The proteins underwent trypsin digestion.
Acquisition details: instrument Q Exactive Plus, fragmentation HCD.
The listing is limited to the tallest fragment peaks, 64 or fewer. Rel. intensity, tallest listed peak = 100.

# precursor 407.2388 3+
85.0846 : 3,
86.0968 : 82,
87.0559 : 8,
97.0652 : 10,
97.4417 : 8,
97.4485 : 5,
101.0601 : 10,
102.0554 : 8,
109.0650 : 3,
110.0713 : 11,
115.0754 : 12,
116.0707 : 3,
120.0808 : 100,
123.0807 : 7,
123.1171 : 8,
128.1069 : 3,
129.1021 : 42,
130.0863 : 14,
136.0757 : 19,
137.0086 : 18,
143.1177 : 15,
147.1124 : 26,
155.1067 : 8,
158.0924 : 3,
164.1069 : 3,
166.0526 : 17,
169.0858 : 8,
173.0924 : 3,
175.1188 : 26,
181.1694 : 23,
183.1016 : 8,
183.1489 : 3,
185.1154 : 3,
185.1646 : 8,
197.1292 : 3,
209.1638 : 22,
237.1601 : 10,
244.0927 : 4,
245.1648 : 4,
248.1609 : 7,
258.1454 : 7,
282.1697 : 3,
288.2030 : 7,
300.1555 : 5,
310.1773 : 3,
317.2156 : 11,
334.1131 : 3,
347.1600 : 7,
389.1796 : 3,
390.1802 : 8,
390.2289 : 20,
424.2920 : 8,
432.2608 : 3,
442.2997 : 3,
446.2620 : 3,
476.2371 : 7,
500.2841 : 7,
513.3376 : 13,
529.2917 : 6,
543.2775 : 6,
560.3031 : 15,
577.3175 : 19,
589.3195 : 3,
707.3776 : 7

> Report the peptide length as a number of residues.
Length: 11 residues.

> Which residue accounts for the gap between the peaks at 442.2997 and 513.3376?
Gap of 71.0379 observed, consistent with residue mass 71.0371 for alanine (A).

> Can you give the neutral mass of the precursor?
M = (m/z − 1.00728) × 3 = 1218.695 Da.

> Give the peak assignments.
147.1124,y1+
317.2156,y3+
446.2620,y4+
560.3031,y5+
707.3776,y6+
442.2997,b4+
513.3376,b5+
129.1021,y1-H2O+
130.0863,y1-NH3+
543.2775,y5-NH3+
424.2920,b4-H2O+
300.1555,int(EGL)
86.0968,immonium L/I
87.0559,immonium N
102.0554,immonium E
120.0808,immonium F

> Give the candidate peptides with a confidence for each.
KVITAFNEGLK
Probability: 99%
Runners-up: none found

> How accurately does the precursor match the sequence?
Theoretical m/z 407.2397; mass error -2.2 ppm.

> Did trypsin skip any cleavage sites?
Yes; the enzyme missed 1, after K1.